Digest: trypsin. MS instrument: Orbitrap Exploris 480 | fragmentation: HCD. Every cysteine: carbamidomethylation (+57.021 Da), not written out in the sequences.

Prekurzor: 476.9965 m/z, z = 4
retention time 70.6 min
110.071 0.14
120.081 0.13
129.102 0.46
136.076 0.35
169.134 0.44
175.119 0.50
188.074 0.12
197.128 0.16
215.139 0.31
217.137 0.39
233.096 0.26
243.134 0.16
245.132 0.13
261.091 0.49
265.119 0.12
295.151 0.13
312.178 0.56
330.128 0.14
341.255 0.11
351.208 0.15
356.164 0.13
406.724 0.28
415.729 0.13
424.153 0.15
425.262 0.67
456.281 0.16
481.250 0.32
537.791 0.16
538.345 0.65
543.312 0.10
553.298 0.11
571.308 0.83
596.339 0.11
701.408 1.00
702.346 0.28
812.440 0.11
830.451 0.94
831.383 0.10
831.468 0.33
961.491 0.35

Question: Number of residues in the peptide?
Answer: A total of 15 residues.

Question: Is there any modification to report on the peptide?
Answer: No, none to report.

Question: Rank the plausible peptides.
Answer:
* KIVDDMELMEYLIHR - 0.99

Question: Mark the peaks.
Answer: immonium H 110.071 | immonium Y 136.076 | y1 175.119 | int. EL-CO 215.139 | int. LM-CO 217.137 | int. ME-CO 233.096 | int. EL 243.134 | int. LM 245.132 | int. ME 261.091 | y2-NH3 295.151 | y2 312.178 | int. VDD 330.128 | b3 341.255 | y5++ 351.208 | y6-H2O++ 406.724 | y6++ 415.729 | int. MEY 424.153 | y3 425.262 | b4 456.281 | y7++ 481.250 | y8++ 537.791 | y4 538.345 | a5 543.312 | b5-H2O 553.298 | b5 571.308 | y5 701.408 | b6 702.346 | y6-H2O 812.440 | y6 830.451 | b7 831.383 | y7 961.491

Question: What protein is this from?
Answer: PceT protein (pceT, Q6EXA6), residues 215 to 229 (other genes whose proteins hold it: 1).

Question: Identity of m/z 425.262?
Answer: m/z: 425.262 | Ion: y3 | Description: the last 3 residues (IHR), charge 1+

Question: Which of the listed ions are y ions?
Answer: y1, y2, y3, y4, y5, y6, y7 and y8.

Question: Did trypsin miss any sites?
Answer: It contains 1, located after K1.